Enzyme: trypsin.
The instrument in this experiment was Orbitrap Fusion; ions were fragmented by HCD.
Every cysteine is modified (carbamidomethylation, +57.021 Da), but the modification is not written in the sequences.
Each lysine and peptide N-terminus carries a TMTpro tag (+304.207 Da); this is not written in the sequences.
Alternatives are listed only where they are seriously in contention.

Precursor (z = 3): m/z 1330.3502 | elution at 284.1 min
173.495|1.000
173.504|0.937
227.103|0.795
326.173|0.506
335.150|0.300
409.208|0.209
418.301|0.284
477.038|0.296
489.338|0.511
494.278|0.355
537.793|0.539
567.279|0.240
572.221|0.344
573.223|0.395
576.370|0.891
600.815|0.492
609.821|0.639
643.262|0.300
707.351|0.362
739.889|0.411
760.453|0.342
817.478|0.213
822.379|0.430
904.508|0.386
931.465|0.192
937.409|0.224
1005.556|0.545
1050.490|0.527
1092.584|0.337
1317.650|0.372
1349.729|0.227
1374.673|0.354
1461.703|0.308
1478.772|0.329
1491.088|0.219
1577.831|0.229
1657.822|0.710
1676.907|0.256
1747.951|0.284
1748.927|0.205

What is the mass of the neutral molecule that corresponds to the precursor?
3988.029 Da, found by subtracting 1.00728 from the m/z and multiplying the difference by 3.

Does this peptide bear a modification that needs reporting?
No modifications to list.

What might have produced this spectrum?
LASPSGSTSSGLEVVAPEVTSAPVSGPGILDDSATICR [99%]

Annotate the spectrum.
- int. PE, 227.103
- int. PEV, 326.173
- y2, 335.150
- b1, 418.301
- b2, 489.338
- b3, 576.370
- y6, 707.351
- b5, 760.453
- b6, 817.478
- y7, 822.379
- b7, 904.508
- y8, 937.409
- b8, 1005.556
- y9, 1050.490
- b9, 1092.584
- y12, 1317.650
- b12, 1349.729
- y13, 1374.673
- y14, 1461.703
- b13, 1478.772
- b14, 1577.831
- y16, 1657.822
- b15, 1676.907
- b16, 1747.951

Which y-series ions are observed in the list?
y2, y6, y7, y8, y9, y12, y13, y14 and y16.

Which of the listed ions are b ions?
b1, b2, b3, b5, b6, b7, b8, b9, b12, b13, b14, b15 and b16.

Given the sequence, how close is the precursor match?
Expected m/z 1330.3497; deviation +0.4 ppm.